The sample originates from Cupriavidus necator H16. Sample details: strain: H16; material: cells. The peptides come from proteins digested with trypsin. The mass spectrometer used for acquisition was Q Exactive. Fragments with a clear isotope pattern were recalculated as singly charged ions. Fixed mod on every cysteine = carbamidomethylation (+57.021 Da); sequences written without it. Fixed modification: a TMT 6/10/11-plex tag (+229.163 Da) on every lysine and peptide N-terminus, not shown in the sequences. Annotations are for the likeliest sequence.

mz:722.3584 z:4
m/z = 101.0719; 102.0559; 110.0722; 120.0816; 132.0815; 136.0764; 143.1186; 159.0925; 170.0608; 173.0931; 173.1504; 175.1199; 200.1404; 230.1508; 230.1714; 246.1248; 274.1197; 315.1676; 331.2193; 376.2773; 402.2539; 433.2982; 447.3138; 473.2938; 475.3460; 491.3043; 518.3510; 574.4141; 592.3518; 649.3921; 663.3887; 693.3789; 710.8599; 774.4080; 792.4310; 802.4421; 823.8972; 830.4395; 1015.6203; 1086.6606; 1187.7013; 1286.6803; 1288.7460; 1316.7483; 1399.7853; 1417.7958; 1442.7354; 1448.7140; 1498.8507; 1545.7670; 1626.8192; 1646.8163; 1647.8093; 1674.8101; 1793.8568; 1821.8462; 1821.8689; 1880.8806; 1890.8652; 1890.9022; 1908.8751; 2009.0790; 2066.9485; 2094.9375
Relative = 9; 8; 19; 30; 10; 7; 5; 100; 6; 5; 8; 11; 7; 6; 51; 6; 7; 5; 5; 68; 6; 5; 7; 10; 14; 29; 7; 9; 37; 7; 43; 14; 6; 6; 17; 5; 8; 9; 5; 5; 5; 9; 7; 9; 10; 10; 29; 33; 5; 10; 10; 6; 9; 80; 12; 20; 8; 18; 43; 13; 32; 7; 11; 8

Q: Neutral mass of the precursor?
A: 2885.404 Da, from (m/z − 1.00728) × 4.

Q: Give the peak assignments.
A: y1 +K (376.2773) | y2 +D (491.3043) | y3 +T (592.3518) | y4 +A (663.3887) | y5 +E (792.4310) | b1 +T (331.2193) | b2 +A (402.2539) | b3 +A (473.2938) | b5 +YG (693.3789) | b6 +H (830.4395) | b11 (1448.7140) | b12 +P (1545.7670) | b13 +E (1674.8101) | b14 +F (1821.8689) | y10-H2O²⁺ (710.8599) | b15-H2O (1890.9022) | a6 (802.4421) | a13 (1646.8163) | int. AT (173.0931) | int. SW-CO (246.1248) | int. SW (274.1197) | immonium E (102.0559) | immonium H (110.0722) | immonium F (120.0816) | immonium Y (136.0764) | immonium W (159.0925) | cleaved tag (230.1714) | a13 13C (1647.8093)

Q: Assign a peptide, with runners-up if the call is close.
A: TAAYGHFGREEPEFSWEATDK, 99%

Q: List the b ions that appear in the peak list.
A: b1, b2, b3, b5, b6, b11, b12, b13 and b14.